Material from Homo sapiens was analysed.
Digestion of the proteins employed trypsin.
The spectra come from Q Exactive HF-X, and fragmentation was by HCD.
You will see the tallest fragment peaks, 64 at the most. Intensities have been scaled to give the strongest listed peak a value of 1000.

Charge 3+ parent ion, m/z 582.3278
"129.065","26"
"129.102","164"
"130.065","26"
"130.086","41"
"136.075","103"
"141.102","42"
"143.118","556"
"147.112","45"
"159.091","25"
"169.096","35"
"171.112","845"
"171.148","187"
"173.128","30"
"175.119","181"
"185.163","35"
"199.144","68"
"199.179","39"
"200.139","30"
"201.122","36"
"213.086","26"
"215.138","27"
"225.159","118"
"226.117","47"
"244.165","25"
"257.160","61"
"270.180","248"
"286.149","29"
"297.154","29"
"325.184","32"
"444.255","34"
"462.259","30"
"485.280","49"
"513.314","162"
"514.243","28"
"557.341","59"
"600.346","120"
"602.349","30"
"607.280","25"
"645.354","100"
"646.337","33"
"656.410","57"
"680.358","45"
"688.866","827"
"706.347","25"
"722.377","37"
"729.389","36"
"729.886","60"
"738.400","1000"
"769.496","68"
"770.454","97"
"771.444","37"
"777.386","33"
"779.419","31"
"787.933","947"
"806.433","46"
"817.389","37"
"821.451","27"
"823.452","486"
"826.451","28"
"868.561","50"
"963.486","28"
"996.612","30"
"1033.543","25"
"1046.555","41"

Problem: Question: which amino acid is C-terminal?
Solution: Arginine, R.

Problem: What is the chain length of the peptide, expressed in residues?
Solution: It has 16 residues.

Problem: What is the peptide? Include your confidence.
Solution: VAVVSSRFEGLSPLQR
Assignment confidence: 99%
Also possible: none

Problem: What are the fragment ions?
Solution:
| m/z | ion |
|---|---|
| 143.118 | a(2) |
| 171.112 | b(2) |
| 171.148 | internal-VV-28 |
| 173.128 | internal-LS-28 |
| 175.119 | y(1) |
| 199.144 | internal-VV |
| 201.122 | internal-LS |
| 257.160 | y(4)(2+) |
| 270.180 | b(3) |
| 286.149 | y(2)-17 |
| 513.314 | y(4) |
| 600.346 | y(5) |
| 645.354 | y(11)(2+) |
| 680.358 | y(12)-17(2+) |
| 688.866 | y(12)(2+) |
| 729.389 | y(13)-18(2+) |
| 729.886 | y(13)-17(2+) |
| 738.400 | y(13)(2+) |
| 770.454 | y(7) |
| 779.419 | y(14)-17(2+) |
| 787.933 | y(14)(2+) |
| 823.452 | y(15)(2+) |
| 1046.555 | y(9) |

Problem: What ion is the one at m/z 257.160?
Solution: The ion y(4)(2+) gives the peak at m/z 257.160; it corresponds to the last 4 residues (PLQR), charge 2+.

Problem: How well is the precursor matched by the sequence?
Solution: By calculation the m/z is 582.3283, which means an error of -0.9 ppm.

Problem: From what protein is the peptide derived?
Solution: BolA-like protein 1 (BOLA1, Q9Y3E2), residues 70 to 85.

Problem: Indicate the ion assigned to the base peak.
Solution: Identity of m/z 738.400: y(13)(2+) - the last 13 residues (VSSRFEGLSPLQR), charge 2+.